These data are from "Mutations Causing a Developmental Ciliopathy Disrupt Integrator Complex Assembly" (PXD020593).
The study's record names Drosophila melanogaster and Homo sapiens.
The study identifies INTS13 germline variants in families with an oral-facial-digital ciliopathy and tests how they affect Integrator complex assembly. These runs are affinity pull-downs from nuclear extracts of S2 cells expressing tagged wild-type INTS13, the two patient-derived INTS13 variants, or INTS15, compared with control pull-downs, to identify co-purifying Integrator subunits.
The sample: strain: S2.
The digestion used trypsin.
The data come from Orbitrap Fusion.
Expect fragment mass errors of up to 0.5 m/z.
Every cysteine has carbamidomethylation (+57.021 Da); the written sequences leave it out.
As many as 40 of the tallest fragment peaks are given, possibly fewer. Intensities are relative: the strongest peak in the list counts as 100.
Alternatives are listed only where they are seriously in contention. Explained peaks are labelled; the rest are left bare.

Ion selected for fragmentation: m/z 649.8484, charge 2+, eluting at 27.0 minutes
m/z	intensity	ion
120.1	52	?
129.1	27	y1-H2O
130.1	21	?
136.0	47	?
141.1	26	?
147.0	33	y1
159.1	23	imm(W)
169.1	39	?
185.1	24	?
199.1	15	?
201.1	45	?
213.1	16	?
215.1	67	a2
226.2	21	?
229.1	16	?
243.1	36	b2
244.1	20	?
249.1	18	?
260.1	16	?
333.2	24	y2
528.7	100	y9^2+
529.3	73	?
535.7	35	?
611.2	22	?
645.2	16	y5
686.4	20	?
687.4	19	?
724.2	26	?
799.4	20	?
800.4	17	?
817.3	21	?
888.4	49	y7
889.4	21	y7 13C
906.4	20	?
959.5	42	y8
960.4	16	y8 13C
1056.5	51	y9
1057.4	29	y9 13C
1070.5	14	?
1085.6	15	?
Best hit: IEPAGWQAIWK
Reliability: confident, 99%
Lower-ranked matches: none
Mods: none
Formula: C63H91N15O15
Backbone bonds with an ion: 6 of 10
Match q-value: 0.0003
Protein: Protein nessun dorma (nesd, Q9VIP0)
Organism: Drosophila melanogaster